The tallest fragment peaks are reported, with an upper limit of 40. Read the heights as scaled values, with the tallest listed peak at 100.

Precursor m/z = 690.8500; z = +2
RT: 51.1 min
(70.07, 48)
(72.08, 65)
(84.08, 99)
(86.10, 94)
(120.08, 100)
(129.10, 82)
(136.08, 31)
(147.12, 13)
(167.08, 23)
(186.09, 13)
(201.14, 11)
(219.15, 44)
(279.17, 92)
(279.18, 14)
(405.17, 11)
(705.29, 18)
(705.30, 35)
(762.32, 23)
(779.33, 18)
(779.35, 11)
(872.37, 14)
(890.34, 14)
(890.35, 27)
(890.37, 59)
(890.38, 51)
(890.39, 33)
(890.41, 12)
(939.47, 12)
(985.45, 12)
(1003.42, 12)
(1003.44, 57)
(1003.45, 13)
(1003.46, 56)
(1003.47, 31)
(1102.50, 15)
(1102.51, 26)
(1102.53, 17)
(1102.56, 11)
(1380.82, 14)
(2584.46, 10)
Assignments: 279.17: y2, 405.17: b3, 705.29: b6, 762.32: b7, 890.37: b8, 1003.45: b9, 1102.51: b10, 872.37: b8-H2O, 985.45: b9-H2O, 86.10: imm(L/I), 120.08: imm(F)
Peptide: KEM[Oxidation]DNAGQLVFL
How sure: near certain, 99%
Theoretical neutral mass: 1379.6755 Da
Precursor mass error: +7.2 ppm
Matched intensity: 34%
Backbone bonds with an ion: 6 of 11
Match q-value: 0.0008
Organism: Homo sapiens
Order not fixed by the main ion series: K1-M3, D4-A6, F11-L12

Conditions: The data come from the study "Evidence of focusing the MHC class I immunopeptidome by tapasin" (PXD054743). Sample organism: Homo sapiens. Sample conditions: strain: LCL 721.220; material: B-lymphoblast cell line; genotype: HLA-B*44:02 with tapasin; extract: MHC class I immunoaffinity purified peptides, acid eluted; fraction: 7. The peptides were analyzed without enzymatic digestion. Source instrument: TripleTOF 5600.